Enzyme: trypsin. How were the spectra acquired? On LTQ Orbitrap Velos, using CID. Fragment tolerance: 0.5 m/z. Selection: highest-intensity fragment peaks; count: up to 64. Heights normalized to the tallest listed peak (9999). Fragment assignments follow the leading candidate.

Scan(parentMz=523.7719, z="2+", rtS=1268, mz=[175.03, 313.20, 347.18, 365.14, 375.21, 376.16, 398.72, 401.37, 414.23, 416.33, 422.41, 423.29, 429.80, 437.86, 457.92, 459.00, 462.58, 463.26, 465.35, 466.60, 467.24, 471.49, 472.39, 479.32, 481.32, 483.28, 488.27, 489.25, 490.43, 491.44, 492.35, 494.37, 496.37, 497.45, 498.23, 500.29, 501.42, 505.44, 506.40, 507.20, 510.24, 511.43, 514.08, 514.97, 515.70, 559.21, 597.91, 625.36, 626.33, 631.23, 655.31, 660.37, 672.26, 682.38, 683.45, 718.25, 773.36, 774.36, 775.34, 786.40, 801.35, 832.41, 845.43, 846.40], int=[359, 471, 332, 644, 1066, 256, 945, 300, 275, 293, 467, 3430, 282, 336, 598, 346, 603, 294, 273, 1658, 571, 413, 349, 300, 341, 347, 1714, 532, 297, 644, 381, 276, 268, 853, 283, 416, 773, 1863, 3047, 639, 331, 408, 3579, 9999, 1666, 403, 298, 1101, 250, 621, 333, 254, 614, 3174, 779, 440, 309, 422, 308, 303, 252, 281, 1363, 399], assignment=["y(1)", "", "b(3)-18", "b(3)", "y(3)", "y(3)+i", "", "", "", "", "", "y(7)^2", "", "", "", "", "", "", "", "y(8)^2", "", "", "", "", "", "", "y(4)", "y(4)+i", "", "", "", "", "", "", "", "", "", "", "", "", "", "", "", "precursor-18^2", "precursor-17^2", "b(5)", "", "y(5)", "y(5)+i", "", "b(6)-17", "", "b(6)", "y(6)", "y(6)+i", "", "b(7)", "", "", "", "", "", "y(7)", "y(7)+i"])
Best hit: NSYGHITVR, probability 99%
PTMs: none
Precursor mass error: -1.2 ppm
Matched intensity: 55%
Backbone bonds with an ion: 8 of 8
Measured neutral mass: 1045.529 Da